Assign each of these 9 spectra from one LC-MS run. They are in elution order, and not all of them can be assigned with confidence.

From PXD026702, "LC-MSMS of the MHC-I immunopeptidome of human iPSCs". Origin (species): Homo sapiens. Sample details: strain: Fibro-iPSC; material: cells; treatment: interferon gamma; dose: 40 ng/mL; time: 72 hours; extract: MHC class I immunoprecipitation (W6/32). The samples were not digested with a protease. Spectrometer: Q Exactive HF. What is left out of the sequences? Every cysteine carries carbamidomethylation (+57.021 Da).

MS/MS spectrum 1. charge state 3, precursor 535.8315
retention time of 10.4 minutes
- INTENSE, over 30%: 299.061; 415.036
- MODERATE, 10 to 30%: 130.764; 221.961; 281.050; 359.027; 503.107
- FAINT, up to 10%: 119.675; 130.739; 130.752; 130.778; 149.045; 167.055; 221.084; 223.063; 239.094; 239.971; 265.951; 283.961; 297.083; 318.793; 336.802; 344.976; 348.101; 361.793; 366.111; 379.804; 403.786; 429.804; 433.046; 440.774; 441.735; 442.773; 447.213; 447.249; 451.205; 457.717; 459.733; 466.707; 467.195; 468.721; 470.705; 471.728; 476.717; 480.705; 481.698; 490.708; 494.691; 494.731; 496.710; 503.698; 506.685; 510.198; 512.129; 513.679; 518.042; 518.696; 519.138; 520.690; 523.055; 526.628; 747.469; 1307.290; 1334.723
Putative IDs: not identified

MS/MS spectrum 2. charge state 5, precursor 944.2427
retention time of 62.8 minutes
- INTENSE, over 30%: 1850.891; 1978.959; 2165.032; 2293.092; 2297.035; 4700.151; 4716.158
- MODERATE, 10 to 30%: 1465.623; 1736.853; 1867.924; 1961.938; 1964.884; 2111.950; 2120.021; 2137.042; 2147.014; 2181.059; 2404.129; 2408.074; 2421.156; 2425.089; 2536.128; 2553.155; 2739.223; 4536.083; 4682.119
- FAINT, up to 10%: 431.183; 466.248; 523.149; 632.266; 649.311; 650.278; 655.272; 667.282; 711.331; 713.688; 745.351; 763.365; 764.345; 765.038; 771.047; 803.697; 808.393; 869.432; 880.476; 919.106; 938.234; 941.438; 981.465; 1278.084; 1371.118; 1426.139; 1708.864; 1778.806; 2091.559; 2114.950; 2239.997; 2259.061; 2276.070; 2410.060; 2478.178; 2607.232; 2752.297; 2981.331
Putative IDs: none found

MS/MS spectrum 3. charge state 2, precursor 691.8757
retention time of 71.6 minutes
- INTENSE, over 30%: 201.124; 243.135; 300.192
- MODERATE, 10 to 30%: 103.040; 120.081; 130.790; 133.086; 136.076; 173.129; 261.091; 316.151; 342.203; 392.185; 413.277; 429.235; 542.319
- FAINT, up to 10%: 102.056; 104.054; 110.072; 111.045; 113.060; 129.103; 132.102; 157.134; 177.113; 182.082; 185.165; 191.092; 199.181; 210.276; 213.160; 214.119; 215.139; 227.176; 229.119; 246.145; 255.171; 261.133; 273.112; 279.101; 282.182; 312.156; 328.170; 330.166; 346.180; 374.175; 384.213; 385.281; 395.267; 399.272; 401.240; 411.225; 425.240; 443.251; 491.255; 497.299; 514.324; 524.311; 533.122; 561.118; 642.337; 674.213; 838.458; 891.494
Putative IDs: no reliable match

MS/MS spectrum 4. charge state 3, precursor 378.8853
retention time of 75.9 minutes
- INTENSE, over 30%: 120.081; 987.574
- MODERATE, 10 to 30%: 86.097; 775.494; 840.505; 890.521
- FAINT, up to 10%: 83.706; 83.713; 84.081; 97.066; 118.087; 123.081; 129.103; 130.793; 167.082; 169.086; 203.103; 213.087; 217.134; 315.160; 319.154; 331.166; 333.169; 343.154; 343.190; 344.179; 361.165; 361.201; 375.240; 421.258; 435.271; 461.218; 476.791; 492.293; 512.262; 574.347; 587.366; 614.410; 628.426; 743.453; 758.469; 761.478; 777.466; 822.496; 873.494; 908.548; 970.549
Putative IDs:
#1 EPFRLGIRF: 0.85
Modified residues: none
Monoisotopic mass: 1133.6346 Da
Intensity explained: 24%
Stretches of unproven order: E1-P2, R4-L5, I7-F9
Assigned peaks: Imm-L/I at 86.097, Imm-F at 120.081, y3 at 435.271, y4 at 492.293, b4-18 at 512.262, y6 at 761.478, y7 at 908.548

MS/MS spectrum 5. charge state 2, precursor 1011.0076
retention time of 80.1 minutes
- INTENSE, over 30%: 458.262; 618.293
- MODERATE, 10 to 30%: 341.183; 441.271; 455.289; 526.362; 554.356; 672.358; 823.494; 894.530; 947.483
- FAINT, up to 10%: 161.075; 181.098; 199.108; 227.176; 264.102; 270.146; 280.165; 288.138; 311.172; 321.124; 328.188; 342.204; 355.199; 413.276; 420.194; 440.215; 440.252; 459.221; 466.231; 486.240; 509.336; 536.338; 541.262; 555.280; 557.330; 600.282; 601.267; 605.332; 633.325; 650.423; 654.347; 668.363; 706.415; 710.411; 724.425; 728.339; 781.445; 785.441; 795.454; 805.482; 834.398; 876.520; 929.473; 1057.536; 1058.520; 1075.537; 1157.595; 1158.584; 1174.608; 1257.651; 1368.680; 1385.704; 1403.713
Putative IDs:
#1 LDFGSLSNLQVTQPTVGMN: 0.99
Modified residues: none
Monoisotopic mass: 2019.9935 Da
Intensity explained: 33%
Stretches of unproven order: L1-L6, S7-N8, T12-Q13, P14-T15, M18-N19
Assigned peaks: y2 at 264.102, int. VGM at 288.138, y3 at 321.124, int. PTVG at 355.199, y4 at 420.194, int. PTVGM at 486.240, y6-18 at 600.282, y6-17 at 601.267, a6 at 605.332, y6 at 618.293, b6 at 633.325, y7-18 at 728.339, b8 at 834.398, b9-18 at 929.473, b9 at 947.483, b10-18 at 1057.536, b10-17 at 1058.520, b10 at 1075.537, b11-17 at 1157.595, b11 at 1174.608, b12-18 at 1257.651, b13-18 at 1385.704, b13 at 1403.713

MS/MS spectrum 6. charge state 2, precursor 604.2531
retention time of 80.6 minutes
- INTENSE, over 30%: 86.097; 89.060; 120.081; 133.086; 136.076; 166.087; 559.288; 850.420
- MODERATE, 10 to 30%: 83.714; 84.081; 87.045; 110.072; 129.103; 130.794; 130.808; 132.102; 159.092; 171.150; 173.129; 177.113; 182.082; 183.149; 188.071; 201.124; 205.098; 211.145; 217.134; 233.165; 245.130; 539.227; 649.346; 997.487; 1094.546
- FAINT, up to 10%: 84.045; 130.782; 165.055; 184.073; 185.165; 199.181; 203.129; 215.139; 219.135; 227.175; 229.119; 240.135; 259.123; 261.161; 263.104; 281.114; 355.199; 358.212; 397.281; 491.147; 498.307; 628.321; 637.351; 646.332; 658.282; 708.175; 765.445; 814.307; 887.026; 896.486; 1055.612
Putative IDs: no peptide assigned

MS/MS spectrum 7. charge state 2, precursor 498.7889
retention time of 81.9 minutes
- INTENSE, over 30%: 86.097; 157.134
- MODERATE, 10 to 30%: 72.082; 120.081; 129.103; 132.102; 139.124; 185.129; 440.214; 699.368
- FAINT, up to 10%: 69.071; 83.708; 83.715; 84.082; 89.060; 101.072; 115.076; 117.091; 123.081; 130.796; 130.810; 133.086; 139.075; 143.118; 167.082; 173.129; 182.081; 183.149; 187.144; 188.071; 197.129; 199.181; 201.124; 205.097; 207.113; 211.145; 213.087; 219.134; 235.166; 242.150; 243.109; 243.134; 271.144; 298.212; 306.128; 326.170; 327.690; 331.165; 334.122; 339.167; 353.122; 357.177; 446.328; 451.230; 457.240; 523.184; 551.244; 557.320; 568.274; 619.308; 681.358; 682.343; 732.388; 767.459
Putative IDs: not identified

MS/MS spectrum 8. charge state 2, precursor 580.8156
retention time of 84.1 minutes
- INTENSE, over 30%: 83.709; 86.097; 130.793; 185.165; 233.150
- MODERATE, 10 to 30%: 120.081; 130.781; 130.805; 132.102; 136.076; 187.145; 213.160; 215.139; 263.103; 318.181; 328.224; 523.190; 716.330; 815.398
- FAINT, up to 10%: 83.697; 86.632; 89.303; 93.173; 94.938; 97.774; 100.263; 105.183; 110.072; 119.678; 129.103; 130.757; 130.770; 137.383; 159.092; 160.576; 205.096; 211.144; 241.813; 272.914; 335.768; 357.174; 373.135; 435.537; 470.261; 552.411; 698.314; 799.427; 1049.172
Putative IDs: no reliable match

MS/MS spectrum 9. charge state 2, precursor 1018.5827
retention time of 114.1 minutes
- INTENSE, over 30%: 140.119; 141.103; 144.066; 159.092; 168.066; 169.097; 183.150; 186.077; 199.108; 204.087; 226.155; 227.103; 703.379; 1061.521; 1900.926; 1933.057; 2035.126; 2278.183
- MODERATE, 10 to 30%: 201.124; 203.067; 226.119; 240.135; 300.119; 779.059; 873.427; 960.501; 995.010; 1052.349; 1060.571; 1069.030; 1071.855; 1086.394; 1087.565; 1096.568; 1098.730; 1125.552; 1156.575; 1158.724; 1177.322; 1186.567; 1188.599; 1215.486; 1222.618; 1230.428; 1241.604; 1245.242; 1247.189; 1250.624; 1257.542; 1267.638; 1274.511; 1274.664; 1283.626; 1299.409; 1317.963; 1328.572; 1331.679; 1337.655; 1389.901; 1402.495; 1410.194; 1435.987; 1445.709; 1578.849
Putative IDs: unassigned